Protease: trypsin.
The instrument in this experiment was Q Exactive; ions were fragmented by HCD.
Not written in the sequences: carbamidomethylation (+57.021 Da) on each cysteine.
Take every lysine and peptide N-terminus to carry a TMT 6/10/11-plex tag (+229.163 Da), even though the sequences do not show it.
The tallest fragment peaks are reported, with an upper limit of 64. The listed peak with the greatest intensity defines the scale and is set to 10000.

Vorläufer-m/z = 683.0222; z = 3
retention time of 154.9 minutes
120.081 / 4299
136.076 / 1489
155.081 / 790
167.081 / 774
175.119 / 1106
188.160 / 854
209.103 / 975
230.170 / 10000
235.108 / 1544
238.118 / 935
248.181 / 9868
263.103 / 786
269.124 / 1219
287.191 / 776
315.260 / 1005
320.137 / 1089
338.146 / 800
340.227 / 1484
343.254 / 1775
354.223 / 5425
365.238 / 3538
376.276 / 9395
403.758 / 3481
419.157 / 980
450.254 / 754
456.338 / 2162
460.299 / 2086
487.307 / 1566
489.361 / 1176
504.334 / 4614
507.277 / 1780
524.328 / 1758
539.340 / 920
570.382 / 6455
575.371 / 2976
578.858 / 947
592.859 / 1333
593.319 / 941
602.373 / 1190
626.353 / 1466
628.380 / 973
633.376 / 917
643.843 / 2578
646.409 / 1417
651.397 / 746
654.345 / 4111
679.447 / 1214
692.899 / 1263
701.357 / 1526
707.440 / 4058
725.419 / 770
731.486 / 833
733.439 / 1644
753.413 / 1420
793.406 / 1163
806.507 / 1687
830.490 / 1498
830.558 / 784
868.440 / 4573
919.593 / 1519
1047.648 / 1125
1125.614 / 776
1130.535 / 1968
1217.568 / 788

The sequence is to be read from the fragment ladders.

Neutral precursor mass: 2046.045 Da, from m/z 683.0222 at charge 3+.

y series, read from the C-terminus, starting from water plus a proton (19.018):
y1 376.276: +357.258 = K(+229.16)
y2 504.334: +128.058 = Q
y3 575.371: +71.037 = A
y4 646.409: +71.038 = A
y5 733.439: +87.030 = S
y6 830.490: +97.051 = P
From the final y ion to the full peptide (MH+): 1216.56 = a gap, not read here

Starting from a proton (1.007), the b series reads from the N-terminus:
b1 287.191: +286.184 = G with the terminal +229.16
b2 450.254: +163.063 = Y
b3 507.277: +57.023 = G
b4 654.345: +147.068 = F
b5 753.413: +99.068 = V
b6 868.440: +115.027 = D
b8 1130.535: +262.095 = a gap that could be D + F, or M + M
b9 1217.568: +87.033 = S

Partial sequence: GYGFVD[262.095]SPSAAQK.

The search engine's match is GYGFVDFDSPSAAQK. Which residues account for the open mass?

262.095 Da is FD, whose residues add up to 262.095.
The whole peptide comes to 2046.046 Da, against 2046.045 measured.

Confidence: 99%
Matched peaks: F immonium at 120.081, Y immonium at 136.076, tag ion at 230.170, b1 at 287.191, y1 at 376.276, b2 at 450.254, y2-NH3 at 487.307, y2 at 504.334, b3 at 507.277, y3 at 575.371, a4 at 626.353, y4 at 646.409, b4 at 654.345, a5 at 725.419, y5 at 733.439, b5 at 753.413, y6 at 830.490, b6 at 868.440, b8 at 1130.535, b9 at 1217.568